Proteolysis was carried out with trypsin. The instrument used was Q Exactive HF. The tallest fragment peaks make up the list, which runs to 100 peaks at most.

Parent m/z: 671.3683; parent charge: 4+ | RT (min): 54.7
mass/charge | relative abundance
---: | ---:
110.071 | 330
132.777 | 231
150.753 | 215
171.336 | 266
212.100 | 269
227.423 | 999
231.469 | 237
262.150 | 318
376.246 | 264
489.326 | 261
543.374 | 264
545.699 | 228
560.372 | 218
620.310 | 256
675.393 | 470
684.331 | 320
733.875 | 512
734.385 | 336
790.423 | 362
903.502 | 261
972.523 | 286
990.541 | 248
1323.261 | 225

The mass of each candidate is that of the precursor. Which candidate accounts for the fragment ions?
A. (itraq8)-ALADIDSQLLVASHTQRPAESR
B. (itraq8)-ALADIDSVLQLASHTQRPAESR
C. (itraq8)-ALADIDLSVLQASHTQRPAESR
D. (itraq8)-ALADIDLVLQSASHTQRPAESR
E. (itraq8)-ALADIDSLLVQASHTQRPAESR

E. Ion matches (b and y): 8 for A, 8 for B, 9 for C, 7 for D and 11 for E.

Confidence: almost certain
Assigned peaks:
- immonium H, 110.071
- y(2)+, 262.150
- b(1)+, 376.246
- b(2)+, 489.326
- b(3)+, 560.372
- y(11)++, 620.310
- b(4)+, 675.393
- y(12)++, 684.331
- y(13)++, 733.875
- y(14)++, 790.423
- b(6)+, 903.502
- b(7)-H2O+, 972.523
- b(7)+, 990.541